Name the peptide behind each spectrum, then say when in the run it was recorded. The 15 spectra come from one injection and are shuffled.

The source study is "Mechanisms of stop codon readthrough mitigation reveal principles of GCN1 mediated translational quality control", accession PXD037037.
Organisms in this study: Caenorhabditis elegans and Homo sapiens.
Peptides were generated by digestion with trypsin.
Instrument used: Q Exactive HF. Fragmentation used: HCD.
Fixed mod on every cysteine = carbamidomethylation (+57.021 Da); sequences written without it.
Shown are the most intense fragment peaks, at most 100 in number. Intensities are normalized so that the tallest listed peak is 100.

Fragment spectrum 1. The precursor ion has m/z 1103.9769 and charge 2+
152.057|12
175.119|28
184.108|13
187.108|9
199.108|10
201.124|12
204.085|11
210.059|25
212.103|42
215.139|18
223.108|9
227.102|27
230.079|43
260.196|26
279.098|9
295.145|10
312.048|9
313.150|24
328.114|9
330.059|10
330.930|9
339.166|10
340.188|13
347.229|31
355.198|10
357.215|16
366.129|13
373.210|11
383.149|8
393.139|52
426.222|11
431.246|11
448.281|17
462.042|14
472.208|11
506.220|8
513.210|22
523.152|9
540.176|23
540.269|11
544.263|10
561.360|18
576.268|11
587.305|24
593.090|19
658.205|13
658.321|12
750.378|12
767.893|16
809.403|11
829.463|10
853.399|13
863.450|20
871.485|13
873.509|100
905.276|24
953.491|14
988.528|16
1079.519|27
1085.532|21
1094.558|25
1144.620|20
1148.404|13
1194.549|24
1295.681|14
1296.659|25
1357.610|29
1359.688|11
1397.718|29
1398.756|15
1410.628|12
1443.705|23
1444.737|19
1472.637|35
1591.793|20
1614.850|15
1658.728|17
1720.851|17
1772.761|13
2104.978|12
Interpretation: SSYPNWDYDSELYAFGHR
Match probability: 99%
What each peak is: y1 at 175.119; y5 at 587.305; y6 at 750.378; y7 at 863.450; y9 at 1079.519; y9^2 at 540.269; y10 at 1194.549; y11 at 1357.610; y12 at 1472.637; y13 at 1658.728; y14 at 1772.761
tR = 132.9 min

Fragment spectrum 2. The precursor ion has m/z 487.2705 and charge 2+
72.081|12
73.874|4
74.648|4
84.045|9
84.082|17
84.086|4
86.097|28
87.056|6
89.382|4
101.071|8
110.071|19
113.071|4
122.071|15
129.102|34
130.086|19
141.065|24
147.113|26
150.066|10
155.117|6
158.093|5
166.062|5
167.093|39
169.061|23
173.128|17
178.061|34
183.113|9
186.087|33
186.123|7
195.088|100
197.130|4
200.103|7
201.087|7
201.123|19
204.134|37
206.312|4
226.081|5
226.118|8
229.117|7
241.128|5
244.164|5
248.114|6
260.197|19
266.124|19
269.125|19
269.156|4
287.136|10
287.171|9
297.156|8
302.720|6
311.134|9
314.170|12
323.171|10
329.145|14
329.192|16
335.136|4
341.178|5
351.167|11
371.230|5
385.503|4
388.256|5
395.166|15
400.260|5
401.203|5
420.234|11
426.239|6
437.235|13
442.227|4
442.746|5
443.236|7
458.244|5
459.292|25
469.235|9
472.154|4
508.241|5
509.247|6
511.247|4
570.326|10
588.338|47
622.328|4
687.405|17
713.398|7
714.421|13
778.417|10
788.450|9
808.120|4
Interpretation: ANTVEAQLK
Match probability: 99%
What each peak is: y1 at 147.113; y2 at 260.197; y3 at 388.256; y4 at 459.292; y5 at 588.338; y6 at 687.405; y7 at 788.450; b2 at 186.087; b3 at 287.136; y1-H2O at 129.102; y1-NH3 at 130.086; y3-NH3 at 371.230; y5-H2O at 570.326; y8-H2O^2 at 442.746; y8-NH3^2 at 443.236; b2-NH3 at 169.061; b3-H2O at 269.125; a2 at 158.093; EAQ-H2O internal at 311.134; EAQ internal at 329.145; TVEA internal at 401.203; EAQL internal at 442.227; imm. V at 72.081; imm. E-H2O at 84.045; imm. K-NH3 at 84.082; imm. L/I at 86.097; imm. N at 87.056; imm. Q at 101.071
tR = 35.3 min

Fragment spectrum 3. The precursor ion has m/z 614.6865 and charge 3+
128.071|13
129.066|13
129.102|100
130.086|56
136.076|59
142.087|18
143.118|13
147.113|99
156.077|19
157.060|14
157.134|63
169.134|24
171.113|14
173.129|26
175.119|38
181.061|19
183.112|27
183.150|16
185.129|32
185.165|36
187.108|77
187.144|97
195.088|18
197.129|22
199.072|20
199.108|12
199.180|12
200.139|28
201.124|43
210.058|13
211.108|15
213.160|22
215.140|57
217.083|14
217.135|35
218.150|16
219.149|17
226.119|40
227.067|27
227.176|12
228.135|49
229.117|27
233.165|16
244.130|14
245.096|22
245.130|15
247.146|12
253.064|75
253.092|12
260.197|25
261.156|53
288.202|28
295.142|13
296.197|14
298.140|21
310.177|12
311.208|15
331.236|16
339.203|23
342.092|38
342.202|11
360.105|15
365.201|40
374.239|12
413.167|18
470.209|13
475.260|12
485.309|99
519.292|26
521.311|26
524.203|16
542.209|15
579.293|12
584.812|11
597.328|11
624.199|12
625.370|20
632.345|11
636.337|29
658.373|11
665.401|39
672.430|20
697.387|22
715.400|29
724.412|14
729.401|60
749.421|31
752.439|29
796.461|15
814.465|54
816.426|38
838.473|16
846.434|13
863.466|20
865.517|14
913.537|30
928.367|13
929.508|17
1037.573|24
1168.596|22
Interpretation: AKVDLSTVVLSPM[Oxidation]PGAIK
Match probability: 99%
What each peak is: y1 at 147.113; y2 at 260.197; y3 at 331.236; y5 at 485.309; y6 at 632.345; y7 at 729.401; y7^2 at 365.201; y8 at 816.426; y9 at 929.508; y13^2 at 658.373; b2 at 200.139; b7 at 715.400; b8 at 814.465; b9 at 913.537; y1-H2O at 129.102; y1-NH3 at 130.086; y7-CH4SO at 665.401; y9-CH4SO at 865.517; b2-NH3 at 183.112; b4-NH3^2 at 199.108; b6-NH3 at 597.328; b7-H2O at 697.387; b8-H2O at 796.461; PGA internal at 226.119; PGAI internal at 339.203; PM[Oxidation]PGA internal at 470.209
tR = 117.5 min

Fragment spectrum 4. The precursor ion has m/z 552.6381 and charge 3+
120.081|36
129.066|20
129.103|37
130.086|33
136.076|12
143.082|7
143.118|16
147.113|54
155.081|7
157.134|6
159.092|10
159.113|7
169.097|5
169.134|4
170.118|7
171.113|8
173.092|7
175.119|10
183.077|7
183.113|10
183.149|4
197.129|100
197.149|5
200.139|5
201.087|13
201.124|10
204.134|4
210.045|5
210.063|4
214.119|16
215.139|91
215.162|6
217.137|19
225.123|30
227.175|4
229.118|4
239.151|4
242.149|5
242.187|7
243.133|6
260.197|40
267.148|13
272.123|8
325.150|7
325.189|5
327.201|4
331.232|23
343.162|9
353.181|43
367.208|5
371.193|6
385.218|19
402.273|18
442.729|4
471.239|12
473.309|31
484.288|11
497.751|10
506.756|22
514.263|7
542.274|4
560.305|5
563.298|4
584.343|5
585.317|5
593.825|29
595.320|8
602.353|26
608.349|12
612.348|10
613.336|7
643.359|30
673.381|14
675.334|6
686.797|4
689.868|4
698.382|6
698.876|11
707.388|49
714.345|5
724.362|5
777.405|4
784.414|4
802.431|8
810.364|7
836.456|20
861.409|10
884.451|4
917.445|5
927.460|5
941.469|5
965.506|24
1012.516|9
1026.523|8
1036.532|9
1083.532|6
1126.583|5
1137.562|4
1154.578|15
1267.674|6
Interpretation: EIQVRLDEAEAAALK
Match probability: 99%
What each peak is: y1 at 147.113; y2 at 260.197; y3 at 331.232; y4 at 402.273; y5 at 473.309; y6 at 602.353; y7 at 673.381; y8 at 802.431; y11^2 at 593.825; y12^2 at 643.359; y13^2 at 707.388; b2 at 243.133; b3 at 371.193; y1-H2O at 129.103; y1-NH3 at 130.086; y2-H2O at 242.187; y6-H2O at 584.343; y6-NH3 at 585.317; y8-H2O at 784.414; y13-H2O^2 at 698.382; y13-NH3^2 at 698.876; b2-H2O at 225.123; b3-H2O at 353.181; b5-H2O at 608.349; b7-H2O at 836.456; b8-H2O at 965.506; b9-H2O at 1036.532; a2 at 215.139; AA internal at 143.082; EA-CO internal at 173.092; EA-H2O internal at 183.077; EA internal at 201.087; LD-CO internal at 201.124; AAA internal at 214.119; LD internal at 229.118; IQ internal at 242.149; AEA internal at 272.123; AAAL internal at 327.201; AEAA internal at 343.162; RLD internal at 385.218; VRLD internal at 484.288; RLDE internal at 514.263
tR = 107.3 min

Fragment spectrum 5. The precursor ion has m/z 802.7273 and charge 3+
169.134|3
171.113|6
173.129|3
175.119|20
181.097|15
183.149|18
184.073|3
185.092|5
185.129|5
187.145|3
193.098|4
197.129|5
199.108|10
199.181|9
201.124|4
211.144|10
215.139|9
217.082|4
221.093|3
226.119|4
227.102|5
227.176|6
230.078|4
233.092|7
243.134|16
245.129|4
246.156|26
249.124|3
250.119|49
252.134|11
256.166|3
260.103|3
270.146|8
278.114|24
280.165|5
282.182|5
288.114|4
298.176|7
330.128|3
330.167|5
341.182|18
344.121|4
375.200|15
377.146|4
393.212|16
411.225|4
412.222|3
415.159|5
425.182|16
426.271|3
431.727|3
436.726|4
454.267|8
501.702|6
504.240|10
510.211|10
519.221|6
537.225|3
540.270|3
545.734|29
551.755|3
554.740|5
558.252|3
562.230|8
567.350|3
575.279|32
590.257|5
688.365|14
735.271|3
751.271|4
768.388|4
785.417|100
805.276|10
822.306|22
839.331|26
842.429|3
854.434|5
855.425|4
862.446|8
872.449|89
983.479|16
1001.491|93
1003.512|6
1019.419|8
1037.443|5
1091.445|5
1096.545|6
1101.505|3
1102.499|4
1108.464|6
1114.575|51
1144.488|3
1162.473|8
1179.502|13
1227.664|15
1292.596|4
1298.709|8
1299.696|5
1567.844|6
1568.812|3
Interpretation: NYFNDNAPTAALLESPIAEEAR
Match probability: 99%
What each peak is: y1 at 175.119; y2 at 246.156; y3 at 375.200; y4 at 504.240; y5 at 575.279; y6 at 688.365; y7 at 785.417; y7^2 at 393.212; y8 at 872.449; y8^2 at 436.726; y9 at 1001.491; y10 at 1114.575; y11 at 1227.664; y12 at 1298.709; y15 at 1567.844; b2 at 278.114; b3 at 425.182; b7 at 839.331; b9 at 1037.443; b10 at 1108.464; b11 at 1179.502; b12 at 1292.596; y5-NH3 at 558.252; y7-NH3 at 768.388; y8-H2O at 854.434; y8-NH3 at 855.425; y9-H2O at 983.479; b2-H2O at 260.103; b6-NH3 at 751.271; b7-NH3 at 822.306; b9-H2O at 1019.419; b10-NH3 at 1091.445; b11-NH3 at 1162.473; a2 at 250.119; PT-CO internal at 171.113; PT-H2O internal at 181.097; PI-CO internal at 183.149; SP internal at 185.092; AL internal at 185.129; PT internal at 199.108; LL-CO internal at 199.181; PI internal at 211.144; LE-CO internal at 215.139; ES internal at 217.082; LL internal at 227.176; ND internal at 230.078; LE internal at 243.134; APT-H2O internal at 252.134; AAL internal at 256.166; APT internal at 270.146; SPI-H2O internal at 280.165; PIA internal at 282.182; SPI internal at 298.176; AEE internal at 330.128; LES internal at 330.167; APTA internal at 341.182; NDN internal at 344.121; FND internal at 377.146; PIAE internal at 411.225; NDNA internal at 415.159; PTAAL internal at 454.267; PIAEE internal at 540.270; PTAALL internal at 567.350
tR = 141.6 min

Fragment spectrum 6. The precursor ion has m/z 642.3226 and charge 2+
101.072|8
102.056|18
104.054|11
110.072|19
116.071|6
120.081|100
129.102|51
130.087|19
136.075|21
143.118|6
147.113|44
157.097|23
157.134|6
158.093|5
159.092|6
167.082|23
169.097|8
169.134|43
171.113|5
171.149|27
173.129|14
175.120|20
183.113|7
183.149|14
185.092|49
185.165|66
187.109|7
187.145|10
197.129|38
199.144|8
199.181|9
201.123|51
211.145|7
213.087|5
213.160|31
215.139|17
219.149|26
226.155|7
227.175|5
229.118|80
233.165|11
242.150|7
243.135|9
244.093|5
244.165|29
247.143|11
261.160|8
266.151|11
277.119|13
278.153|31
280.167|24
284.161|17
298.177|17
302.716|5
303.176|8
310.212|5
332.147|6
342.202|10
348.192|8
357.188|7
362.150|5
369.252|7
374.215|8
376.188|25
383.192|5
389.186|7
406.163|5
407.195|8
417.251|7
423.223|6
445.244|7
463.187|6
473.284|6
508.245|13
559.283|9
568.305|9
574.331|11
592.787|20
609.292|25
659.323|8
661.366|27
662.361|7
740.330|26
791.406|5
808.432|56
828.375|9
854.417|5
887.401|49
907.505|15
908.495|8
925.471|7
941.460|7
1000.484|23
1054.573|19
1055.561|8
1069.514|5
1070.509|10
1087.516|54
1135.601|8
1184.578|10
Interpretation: VPSLFMTTEMK
Match probability: 99%
What each peak is: y1 at 147.113; y2 at 278.153; y3 at 407.195; y4 at 508.245; y5 at 609.292; y6 at 740.330; y7 at 887.401; y8 at 1000.484; y9 at 1087.516; y10 at 1184.578; y10^2 at 592.787; b2 at 197.129; b3 at 284.161; y1-H2O at 129.102; y1-NH3 at 130.087; y3-H2O at 389.186; y9-H2O at 1069.514; b3-H2O at 266.151; a2 at 169.134; PSL-H2O internal at 280.167; PSL internal at 298.177; TTE internal at 332.147; SLF internal at 348.192; PSLF internal at 445.244; MTTE internal at 463.187; imm. E at 102.056; imm. M at 104.054; imm. F at 120.081
tR = 121.6 min

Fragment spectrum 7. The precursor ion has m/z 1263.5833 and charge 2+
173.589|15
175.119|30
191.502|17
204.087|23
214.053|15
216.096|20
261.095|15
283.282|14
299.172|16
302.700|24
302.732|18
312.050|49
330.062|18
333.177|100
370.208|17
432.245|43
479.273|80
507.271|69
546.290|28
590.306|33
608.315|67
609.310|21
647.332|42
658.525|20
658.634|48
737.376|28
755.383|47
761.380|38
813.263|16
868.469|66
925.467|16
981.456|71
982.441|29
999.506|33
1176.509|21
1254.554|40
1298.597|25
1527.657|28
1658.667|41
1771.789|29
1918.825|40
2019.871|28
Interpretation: LANAHTFIMNDTTDGYNTNVGEK
Match probability: 99%
What each peak is: y3 at 333.177; y4 at 432.245; y5 at 546.290; y6 at 647.332; y7 at 761.380; y9 at 981.456; y12 at 1298.597; y14 at 1527.657; y15 at 1658.667; y16 at 1771.789; y17 at 1918.825; y18 at 2019.871; b3 at 299.172; b4 at 370.208; b5 at 507.271; b6 at 608.315; b7 at 755.383; b8 at 868.469; b9 at 999.506; b6-H2O at 590.306; b7-H2O at 737.376; b18-NH3^2 at 982.441; a5 at 479.273; p-H2O^2 at 1254.554; NT internal at 216.096
tR = 94.1 min

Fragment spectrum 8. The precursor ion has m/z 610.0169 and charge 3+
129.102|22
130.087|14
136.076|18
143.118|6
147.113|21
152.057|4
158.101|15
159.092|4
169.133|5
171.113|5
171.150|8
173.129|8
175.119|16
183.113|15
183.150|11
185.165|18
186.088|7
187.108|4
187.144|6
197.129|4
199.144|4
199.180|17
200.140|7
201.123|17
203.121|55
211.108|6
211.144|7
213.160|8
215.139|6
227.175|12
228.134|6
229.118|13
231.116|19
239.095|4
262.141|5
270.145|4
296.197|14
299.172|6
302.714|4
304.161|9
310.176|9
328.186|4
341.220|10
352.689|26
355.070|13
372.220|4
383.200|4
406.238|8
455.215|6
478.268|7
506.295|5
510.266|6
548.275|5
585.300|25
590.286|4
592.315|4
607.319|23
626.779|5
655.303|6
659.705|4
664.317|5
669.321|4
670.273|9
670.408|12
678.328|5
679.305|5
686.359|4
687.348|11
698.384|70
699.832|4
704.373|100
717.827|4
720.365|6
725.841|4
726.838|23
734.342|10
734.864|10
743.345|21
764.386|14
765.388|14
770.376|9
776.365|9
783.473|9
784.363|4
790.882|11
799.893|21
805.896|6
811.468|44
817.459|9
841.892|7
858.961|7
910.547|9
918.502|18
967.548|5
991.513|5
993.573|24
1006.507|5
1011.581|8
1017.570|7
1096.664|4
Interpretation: RVEEAIIVTLPPATYR
Match probability: 99%
What each peak is: y1 at 175.119; y4 at 510.266; y5 at 607.319; y5^2 at 304.161; y6 at 704.373; y6^2 at 352.689; y7 at 817.459; y8 at 918.502; y9 at 1017.570; b5 at 585.300; b6 at 698.384; b7 at 811.468; b7^2 at 406.238; b8 at 910.547; b9 at 1011.581; b9^2 at 506.295; y5-NH3 at 590.286; y6-H2O at 686.359; y6-NH3 at 687.348; b9-H2O at 993.573; a7 at 783.473; PAT internal at 270.145; imm. Y at 136.076
tR = 122.5 min

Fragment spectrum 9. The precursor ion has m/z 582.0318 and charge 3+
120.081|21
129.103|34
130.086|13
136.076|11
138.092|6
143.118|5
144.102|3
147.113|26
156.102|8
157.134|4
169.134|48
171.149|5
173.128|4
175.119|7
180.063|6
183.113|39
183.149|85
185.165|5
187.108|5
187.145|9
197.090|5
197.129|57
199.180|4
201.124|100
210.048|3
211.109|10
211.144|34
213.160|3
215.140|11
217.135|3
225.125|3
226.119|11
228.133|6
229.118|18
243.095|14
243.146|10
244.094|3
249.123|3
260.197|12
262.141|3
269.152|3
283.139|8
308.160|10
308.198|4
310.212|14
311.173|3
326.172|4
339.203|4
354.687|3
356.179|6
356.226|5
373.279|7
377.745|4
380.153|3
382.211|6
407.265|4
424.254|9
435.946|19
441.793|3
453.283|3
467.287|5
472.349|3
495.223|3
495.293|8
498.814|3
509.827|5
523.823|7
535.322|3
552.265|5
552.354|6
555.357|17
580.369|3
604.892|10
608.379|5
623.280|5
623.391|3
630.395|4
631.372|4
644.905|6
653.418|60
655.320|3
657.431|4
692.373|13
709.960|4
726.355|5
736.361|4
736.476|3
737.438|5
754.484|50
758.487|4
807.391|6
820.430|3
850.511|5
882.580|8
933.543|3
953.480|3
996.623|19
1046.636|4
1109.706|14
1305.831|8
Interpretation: EVPLPVINKPGQVLLK
Match probability: 99%
What each peak is: y1 at 147.113; y2 at 260.197; y3 at 373.279; y3^2 at 187.145; y4 at 472.349; y6 at 657.431; y7 at 754.484; y7^2 at 377.745; y8 at 882.580; y8^2 at 441.793; y9 at 996.623; y9^2 at 498.814; y10 at 1109.706; y10^2 at 555.357; y11^2 at 604.892; y12 at 1305.831; y12^2 at 653.418; y13^2 at 709.960; y14^2 at 758.487; b2 at 229.118; b3 at 326.172; y1-H2O at 129.103; y1-NH3 at 130.086; y12-NH3^2 at 644.905; b2-H2O at 211.109; b3-H2O at 308.160; b10-H2O^2 at 535.322; a2 at 201.124; PGQ internal at 283.139; PLP internal at 308.198; VPL internal at 310.212; PGQV internal at 382.211; VPLP internal at 407.265; PVIN internal at 424.254; INKP internal at 453.283; PGQVL internal at 495.293; PVINK internal at 552.354; PGQVLL internal at 608.379
tR = 130.4 min

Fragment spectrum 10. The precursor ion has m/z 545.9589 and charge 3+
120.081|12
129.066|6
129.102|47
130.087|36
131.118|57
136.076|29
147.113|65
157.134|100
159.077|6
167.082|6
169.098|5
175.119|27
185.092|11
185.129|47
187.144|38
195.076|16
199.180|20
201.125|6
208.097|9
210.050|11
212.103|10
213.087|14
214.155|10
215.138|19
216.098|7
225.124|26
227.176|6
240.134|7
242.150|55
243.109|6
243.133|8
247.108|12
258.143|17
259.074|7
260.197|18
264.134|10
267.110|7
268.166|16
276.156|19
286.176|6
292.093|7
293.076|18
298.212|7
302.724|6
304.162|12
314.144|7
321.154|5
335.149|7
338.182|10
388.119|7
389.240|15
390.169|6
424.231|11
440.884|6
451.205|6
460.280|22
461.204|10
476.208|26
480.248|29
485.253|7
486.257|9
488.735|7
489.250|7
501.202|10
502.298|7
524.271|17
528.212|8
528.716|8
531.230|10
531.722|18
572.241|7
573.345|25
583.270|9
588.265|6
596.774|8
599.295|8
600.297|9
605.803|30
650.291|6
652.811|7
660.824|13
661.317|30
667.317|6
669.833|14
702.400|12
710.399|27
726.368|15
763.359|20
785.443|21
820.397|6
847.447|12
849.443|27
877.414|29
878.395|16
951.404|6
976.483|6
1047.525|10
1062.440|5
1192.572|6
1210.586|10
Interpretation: ALIQYAEHHANQLK
Match probability: 99%
What each peak is: y1 at 147.113; y2 at 260.197; y4 at 502.298; y5 at 573.345; y6 at 710.399; y7 at 847.447; y7^2 at 424.231; y8 at 976.483; y9 at 1047.525; y9^2 at 524.271; y10 at 1210.586; y10^2 at 605.803; y11^2 at 669.833; y12^2 at 726.368; b2 at 185.129; b3 at 298.212; y1-H2O at 129.102; y1-NH3 at 130.087; y10-H2O at 1192.572; y11-H2O^2 at 660.824; y11-NH3^2 at 661.317; a2 at 157.134; ANQ internal at 314.144; HANQ internal at 451.205; imm. Y at 136.076
Probably co-isolated: LQM[Oxidation]ELAIEK, charge 2, m/z 545.80; its peaks: b2 at 242.150; y2 at 276.156; y3 at 389.240; y4 at 460.280; y6 at 702.400; y7 at 849.443
tR = 66.0 min

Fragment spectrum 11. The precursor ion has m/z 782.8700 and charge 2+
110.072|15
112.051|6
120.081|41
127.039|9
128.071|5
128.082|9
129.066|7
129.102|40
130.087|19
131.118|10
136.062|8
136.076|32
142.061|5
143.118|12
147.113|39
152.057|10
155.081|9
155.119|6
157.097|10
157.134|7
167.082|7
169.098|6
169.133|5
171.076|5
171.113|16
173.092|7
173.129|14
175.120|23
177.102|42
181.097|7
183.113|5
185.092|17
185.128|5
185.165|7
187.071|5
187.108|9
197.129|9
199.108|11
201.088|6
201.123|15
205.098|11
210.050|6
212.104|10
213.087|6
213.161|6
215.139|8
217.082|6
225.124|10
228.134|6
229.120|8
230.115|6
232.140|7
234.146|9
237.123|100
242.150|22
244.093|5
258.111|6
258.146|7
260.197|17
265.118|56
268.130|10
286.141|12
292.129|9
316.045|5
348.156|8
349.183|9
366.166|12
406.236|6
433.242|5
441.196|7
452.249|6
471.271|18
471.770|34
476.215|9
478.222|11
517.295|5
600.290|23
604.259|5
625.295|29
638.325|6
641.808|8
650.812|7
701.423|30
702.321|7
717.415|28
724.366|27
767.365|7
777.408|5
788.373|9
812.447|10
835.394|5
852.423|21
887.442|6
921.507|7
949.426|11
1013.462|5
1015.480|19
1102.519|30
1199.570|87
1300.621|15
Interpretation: TYTPSYQVFESSR
Match probability: 99%
What each peak is: y1 at 175.120; y3 at 349.183; y4 at 478.222; y5 at 625.295; y6 at 724.366; y7 at 852.423; y8 at 1015.480; y9 at 1102.519; y10 at 1199.570; y10^2 at 600.290; y11 at 1300.621; y11^2 at 650.812; b2 at 265.118; b3 at 366.166; y7-NH3 at 835.394; y11-H2O^2 at 641.808; b3-H2O at 348.156; a2 at 237.123; TPS-H2O internal at 268.130; TPS internal at 286.141; PSYQ internal at 476.215; imm. F at 120.081; imm. Y at 136.076
tR = 95.1 min

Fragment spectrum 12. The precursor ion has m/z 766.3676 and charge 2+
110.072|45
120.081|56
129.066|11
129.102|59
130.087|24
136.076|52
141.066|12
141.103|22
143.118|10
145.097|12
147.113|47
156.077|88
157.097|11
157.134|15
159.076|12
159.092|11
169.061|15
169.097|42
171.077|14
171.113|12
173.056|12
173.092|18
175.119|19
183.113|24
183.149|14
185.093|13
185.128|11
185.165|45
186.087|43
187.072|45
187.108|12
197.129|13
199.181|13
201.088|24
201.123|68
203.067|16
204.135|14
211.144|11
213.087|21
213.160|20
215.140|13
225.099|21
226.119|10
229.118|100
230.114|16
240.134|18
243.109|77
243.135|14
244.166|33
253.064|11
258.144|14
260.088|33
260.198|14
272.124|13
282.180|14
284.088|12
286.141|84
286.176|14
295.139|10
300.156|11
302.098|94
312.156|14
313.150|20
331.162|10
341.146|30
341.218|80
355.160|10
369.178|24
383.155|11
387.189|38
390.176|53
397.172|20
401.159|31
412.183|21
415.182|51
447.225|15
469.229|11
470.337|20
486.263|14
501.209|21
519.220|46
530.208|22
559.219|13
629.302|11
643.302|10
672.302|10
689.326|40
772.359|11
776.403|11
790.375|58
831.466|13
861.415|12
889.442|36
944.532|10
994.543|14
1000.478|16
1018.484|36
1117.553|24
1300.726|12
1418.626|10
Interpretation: IDGEVEVTGIEFSH
Match probability: 99%
What each peak is: y1 at 156.077; y2 at 243.109; y3 at 390.176; y4 at 519.220; y6 at 689.326; y7 at 790.375; y8 at 889.442; y9 at 1018.484; y10 at 1117.553; b2 at 229.118; b3 at 286.141; b4 at 415.182; y2-H2O at 225.099; y4-H2O at 501.209; y7-H2O at 772.359; y9-H2O at 1000.478; b4-H2O at 397.172; a2 at 201.123; a3 at 258.144; a4 at 387.189; DGE-H2O internal at 284.088; GIE internal at 300.156; DGE internal at 302.098; GIEF internal at 447.225; imm. H at 110.072; imm. F at 120.081
tR = 116.2 min

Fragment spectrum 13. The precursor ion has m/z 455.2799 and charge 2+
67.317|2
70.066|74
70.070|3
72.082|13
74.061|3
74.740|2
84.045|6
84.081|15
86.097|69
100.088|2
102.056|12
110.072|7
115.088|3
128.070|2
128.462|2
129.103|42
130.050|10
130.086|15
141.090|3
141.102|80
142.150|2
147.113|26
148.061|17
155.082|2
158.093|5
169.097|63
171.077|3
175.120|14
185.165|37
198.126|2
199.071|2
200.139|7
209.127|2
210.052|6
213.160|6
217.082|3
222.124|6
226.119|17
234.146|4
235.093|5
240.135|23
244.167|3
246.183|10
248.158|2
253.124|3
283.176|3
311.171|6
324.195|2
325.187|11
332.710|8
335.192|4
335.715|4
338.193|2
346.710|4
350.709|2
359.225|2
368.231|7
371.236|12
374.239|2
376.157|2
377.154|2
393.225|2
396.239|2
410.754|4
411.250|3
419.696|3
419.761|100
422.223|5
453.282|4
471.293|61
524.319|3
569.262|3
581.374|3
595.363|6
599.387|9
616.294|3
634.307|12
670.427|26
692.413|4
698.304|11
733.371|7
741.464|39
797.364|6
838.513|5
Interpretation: APAAKPQVK
Match probability: 99%
What each peak is: y1 at 147.113; y2 at 246.183; y3 at 374.239; y4 at 471.293; y5 at 599.387; y6 at 670.427; y6^2 at 335.715; y7 at 741.464; y7^2 at 371.236; y8 at 838.513; y8^2 at 419.761; b2 at 169.097; b3 at 240.135; b4 at 311.171; y1-H2O at 129.103; y1-NH3 at 130.086; y4-H2O at 453.282; y8-NH3^2 at 411.250; b3-H2O at 222.124; a2 at 141.102; a4 at 283.176; AK internal at 200.139; PQ internal at 226.119; PQV internal at 325.187; PAAK internal at 368.231; imm. P at 70.066; imm. V at 72.082; imm. Q-NH3 at 84.045; imm. K-NH3 at 84.081
Probably co-isolated: IVEM[Oxidation]STSK, charge 2, m/z 455.73; its peaks: b2 at 213.160; y2 at 234.146; y3 at 335.192; y4 at 422.223; y5 at 569.262; y6 at 698.304
tR = 11.6 min

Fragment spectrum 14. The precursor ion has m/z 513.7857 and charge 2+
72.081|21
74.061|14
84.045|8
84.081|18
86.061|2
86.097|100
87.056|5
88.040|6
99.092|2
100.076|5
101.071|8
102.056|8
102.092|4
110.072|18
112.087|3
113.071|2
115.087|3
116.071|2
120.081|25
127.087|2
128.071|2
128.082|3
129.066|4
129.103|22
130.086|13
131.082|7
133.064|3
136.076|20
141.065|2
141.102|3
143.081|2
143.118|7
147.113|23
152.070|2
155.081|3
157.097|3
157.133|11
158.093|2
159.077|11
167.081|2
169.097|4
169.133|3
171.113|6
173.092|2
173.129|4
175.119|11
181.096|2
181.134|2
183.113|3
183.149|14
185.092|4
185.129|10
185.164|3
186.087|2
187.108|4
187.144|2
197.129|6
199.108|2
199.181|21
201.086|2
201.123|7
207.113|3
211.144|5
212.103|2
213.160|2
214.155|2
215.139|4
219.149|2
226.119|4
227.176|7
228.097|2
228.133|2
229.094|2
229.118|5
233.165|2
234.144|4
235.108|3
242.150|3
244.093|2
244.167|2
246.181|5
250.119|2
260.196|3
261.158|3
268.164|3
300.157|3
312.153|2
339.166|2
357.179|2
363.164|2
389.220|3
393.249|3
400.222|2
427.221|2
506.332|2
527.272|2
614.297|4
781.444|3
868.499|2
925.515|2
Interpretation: TGSFQLFVK
Match probability: 99%
What each peak is: y1 at 147.113; y2 at 246.181; y3 at 393.249; y4 at 506.332; y7 at 868.499; y8 at 925.515; b2 at 159.077; y1-H2O at 129.103; y1-NH3 at 130.086; b2-H2O at 141.065; b3-H2O at 228.097; a1 at 74.061; a2 at 131.082; SFQ internal at 363.164; FQL internal at 389.220; imm. V at 72.081; imm. Q-NH3 at 84.045; imm. K-NH3 at 84.081; imm. L/I at 86.097; imm. Q at 101.071; imm. F at 120.081
tR = 108.5 min

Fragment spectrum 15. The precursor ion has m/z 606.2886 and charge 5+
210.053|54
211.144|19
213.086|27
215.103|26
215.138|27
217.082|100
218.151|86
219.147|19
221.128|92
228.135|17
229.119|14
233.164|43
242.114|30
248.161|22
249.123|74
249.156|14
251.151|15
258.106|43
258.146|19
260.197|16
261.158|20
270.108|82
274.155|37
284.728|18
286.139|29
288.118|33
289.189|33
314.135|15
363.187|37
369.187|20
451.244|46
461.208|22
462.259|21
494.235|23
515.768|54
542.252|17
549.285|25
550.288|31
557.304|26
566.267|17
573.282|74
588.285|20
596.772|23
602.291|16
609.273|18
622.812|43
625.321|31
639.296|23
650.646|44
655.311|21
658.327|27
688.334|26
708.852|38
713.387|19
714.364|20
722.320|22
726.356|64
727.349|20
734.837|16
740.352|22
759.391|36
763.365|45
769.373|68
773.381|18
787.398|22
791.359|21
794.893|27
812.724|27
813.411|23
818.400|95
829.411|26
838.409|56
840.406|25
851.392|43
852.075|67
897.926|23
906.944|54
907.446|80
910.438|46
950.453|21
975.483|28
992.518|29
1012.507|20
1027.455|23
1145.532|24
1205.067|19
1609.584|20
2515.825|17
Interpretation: DTAGETFENIHHSATTAVDEARENAAAAK
Match probability: 99%
What each peak is: y2 at 218.151; y3 at 289.189; y9^2 at 451.244; y10^2 at 515.768; y11 at 1145.532; y11^2 at 573.282; y12^2 at 622.812; y13^2 at 658.327; y14^2 at 708.852; y15^2 at 759.391; y16^2 at 794.893; y17^2 at 838.409; y18^2 at 906.944; y19^2 at 975.483; y19^3 at 650.646; y20^3 at 688.334; y21^3 at 726.356; y22^3 at 769.373; y23^3 at 818.400; y24^3 at 852.075; b2 at 217.082; b3 at 288.118; y8-NH3 at 813.411; y10-H2O at 1012.507; y17-H2O^2 at 829.411; y18-H2O^2 at 897.926; b3-H2O at 270.108; VD internal at 215.103; TF-CO internal at 221.128; NI internal at 228.135; TF internal at 249.123; IH internal at 251.151; AGE internal at 258.106; AVD internal at 286.139; ENIH internal at 494.235; y18^2 M+1 at 907.446
tR = 104.9 min